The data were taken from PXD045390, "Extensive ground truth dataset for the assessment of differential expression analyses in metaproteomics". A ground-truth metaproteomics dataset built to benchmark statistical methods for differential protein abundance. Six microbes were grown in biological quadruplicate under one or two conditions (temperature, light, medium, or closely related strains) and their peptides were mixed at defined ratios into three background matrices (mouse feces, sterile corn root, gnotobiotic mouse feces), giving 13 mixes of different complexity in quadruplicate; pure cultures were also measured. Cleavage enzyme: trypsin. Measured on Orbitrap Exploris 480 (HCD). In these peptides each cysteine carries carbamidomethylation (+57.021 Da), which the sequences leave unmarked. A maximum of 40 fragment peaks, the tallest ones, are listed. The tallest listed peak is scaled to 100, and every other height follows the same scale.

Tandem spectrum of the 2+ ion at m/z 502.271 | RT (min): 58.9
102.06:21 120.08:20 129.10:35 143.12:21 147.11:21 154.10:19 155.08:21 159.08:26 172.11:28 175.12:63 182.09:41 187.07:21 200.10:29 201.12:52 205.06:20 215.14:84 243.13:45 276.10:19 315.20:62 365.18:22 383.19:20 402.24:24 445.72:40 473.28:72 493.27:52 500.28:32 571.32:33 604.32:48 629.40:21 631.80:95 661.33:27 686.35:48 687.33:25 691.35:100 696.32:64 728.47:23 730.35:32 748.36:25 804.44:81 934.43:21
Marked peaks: a2 at 172.11 | y1 at 175.12 | b2-18 at 182.09 | b2 at 200.10 | b4-17 at 383.19 | y3 at 402.24 | y4 at 473.28 | parent-18^2+ at 493.27 | y5 at 604.32 | y6 at 691.35 | y7 at 804.44
Likeliest peptide: QALSMAINR (very strong, 99%)
Modifications: none
Molecular formula: C41H74N14O13S
Theoretical neutral mass: 1002.5280 Da
Intensity explained: 36%
Backbone bonds with an ion: 6 of 8
Measured neutral mass: 1002.527 Da
Residues the ladder does not order: Q1-A2, I7-N8
Another precursor seems to contribute: DIRFESADAANPAK/3 at m/z 502.25, with y1 at 147.11 | y3 at 315.20 | y5 at 500.28 | y6 at 571.32 | b5 at 661.33 | y7 at 686.35 | b6 at 748.36